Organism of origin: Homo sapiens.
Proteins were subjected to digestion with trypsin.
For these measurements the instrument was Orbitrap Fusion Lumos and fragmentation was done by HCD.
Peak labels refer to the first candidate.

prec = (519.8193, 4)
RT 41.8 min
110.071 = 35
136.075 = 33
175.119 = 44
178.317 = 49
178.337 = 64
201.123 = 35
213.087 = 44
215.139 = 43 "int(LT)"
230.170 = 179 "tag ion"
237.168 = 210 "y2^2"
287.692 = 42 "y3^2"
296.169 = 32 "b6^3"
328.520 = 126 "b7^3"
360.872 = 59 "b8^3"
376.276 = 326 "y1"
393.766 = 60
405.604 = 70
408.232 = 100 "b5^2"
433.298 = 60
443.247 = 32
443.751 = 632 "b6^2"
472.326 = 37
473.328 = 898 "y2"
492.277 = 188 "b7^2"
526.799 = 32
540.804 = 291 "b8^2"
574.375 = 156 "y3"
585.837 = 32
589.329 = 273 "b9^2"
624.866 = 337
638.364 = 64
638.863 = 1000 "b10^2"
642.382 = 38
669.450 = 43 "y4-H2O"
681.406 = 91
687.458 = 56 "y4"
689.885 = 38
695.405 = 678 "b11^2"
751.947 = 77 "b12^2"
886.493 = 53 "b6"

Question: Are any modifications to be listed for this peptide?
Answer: Yes, specifically a TMT 6/10/11-plex tag on K4 and a TMT 6/10/11-plex tag on K15.

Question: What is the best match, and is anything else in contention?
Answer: RGDK(tmt)EAPPPVLLTPK(tmt)
How sure: very strong, 99%
Other possibilities: nothing close

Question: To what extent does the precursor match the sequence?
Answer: Expected m/z 519.8200; deviation -1.3 ppm.

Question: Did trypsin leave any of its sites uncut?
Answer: The missed-cleavage count is 2, with no cut after R1 and K4.

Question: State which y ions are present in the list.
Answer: y1, y2, y3 and y4.